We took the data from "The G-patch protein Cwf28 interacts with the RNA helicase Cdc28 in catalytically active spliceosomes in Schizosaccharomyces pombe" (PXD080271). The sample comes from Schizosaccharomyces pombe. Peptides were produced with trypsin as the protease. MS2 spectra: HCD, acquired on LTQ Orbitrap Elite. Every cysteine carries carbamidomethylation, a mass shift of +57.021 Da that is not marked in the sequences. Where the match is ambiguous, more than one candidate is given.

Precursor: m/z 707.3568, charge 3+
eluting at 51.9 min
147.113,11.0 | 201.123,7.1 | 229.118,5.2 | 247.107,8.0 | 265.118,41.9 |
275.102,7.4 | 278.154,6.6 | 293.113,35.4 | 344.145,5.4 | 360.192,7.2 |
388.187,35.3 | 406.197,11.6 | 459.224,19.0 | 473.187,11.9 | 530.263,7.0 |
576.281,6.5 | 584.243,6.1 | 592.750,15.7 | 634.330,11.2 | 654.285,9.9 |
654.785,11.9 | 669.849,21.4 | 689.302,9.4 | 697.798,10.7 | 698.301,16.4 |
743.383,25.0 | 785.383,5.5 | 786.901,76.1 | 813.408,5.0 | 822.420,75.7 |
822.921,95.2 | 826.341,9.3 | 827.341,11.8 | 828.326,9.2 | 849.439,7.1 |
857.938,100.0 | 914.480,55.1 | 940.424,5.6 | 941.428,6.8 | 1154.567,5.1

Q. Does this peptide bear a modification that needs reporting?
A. No modifications to list.

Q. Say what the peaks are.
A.
- y1 +K, 147.113
- y2 +M, 278.154
- y10, 1154.567
- y11 2+ +L, 634.330
- y12 2+ +A, 669.849
- y13 2+ +F, 743.383
- y14 2+ +S, 786.901
- y15 2+ +A, 822.420
- y16 2+ +A, 857.938
- y17 2+ +L, 914.480
- b2 +EY, 293.113
- b3 +L, 406.197
- y15-H2O 2+, 813.408
- b2-H2O, 275.102
- b3-H2O, 388.187
- b4-H2O, 459.224
- b5-H2O, 530.263
- a2, 265.118
- internal LS, 201.123
- y15 2+ M+1, 822.921

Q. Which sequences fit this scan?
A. EYLAASFALSNGDRPHLMK (confidence 99%)

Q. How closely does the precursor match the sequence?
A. Error -1.6 ppm vs. calculated m/z 707.3580.

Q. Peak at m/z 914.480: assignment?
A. m/z 914.480 is y17 2+: the last 17 residues (LAASFALSNGDRPHLMK), charge 2+.